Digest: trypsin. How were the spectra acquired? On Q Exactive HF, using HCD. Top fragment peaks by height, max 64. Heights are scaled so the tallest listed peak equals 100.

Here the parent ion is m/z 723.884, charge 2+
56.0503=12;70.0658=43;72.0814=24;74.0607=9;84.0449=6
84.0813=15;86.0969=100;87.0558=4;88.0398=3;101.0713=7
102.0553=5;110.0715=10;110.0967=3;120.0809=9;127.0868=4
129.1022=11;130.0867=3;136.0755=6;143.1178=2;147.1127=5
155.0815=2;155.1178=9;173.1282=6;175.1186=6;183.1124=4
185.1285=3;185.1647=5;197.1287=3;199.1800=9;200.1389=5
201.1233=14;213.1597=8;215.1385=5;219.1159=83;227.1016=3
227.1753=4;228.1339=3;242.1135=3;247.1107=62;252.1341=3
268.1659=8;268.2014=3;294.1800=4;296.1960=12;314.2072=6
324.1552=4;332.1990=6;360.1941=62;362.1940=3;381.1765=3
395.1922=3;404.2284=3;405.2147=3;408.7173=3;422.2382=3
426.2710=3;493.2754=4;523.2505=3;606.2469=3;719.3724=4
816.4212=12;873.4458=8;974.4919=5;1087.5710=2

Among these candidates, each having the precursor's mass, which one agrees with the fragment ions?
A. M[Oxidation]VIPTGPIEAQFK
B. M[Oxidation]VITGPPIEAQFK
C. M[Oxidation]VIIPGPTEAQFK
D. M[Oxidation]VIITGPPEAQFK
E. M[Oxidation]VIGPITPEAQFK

M[Oxidation]VIITGPPEAQFK (D). b and y ions that find a matching peak: 7 for A, 7 for B, 9 for C, 12 for D and 8 for E.

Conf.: 0.99
Peaks accounted for:
mz,ion
86.10,imm L/I
219.12,a2
360.19,b3
247.11,b2
70.07,imm P
72.08,imm V
84.08,imm K-NH3
296.20,b3-CH4SO
816.42,y7
129.10,y1-H2O
199.18,int(II-CO)
74.06,imm T
120.08,imm F
213.16,int(VI)
873.45,y8
101.07,imm Q
332.20,a3
84.04,imm E-H2O
215.14,int(IT)
185.16,int(VI-CO)
147.11,y1
974.49,y9
102.06,imm E
183.11,b2-CH4SO
294.18,y2
127.09,int(GP-CO)
227.18,int(II)
719.37,y6
324.16,int(PPE)
493.28,y4
130.09,y1-NH3
405.21,y3-NH3
381.18,int(GPPE)
227.10,int(PE)
395.19,int(PPEA)
523.25,int(PPEAQ)
404.23,y3-H2O
408.72,y7^2
197.13,int(IT-H2O)
252.13,int(GPP)
422.24,y3
155.08,int(GP)
1087.57,y10